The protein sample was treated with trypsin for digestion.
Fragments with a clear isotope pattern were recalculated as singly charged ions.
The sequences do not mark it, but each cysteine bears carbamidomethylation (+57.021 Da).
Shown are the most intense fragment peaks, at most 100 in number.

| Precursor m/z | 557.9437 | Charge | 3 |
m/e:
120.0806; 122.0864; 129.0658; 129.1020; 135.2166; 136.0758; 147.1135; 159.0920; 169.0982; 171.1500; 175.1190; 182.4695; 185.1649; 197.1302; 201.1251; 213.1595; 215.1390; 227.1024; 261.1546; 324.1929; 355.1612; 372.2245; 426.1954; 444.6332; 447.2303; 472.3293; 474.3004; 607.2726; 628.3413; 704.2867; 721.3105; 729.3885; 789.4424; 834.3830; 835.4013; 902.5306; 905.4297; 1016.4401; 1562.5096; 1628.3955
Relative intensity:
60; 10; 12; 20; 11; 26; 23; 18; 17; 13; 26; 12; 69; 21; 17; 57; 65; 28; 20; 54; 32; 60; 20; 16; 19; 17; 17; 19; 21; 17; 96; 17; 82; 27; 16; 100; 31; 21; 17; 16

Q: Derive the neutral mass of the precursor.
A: Neutral mass: 1670.809 Da; formula: (m/z − 1.00728) × 3.

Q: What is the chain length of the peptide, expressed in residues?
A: Residues: 15.

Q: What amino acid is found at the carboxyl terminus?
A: Lysine, K.

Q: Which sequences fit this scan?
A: {"EIVAPEQALNCWGGK": 0.99}

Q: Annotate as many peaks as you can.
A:
  129.1020 y1-H2O+
  147.1135 y1+
  159.0920 W immonium
  215.1390 a2+
  261.1546 y3+
  324.1929 b3-H2O+
  355.1612 internal PEQ
  426.1954 internal APEQ
  447.2303 y4+
  607.2726 y5+
  704.2867 y6-NH3+
  721.3105 y6+
  834.3830 y7+
  905.4297 y8+

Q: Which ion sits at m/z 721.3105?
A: m/z 721.3105 is assigned as y6+, that is, the last 6 residues (NCWGGK), charge 1+.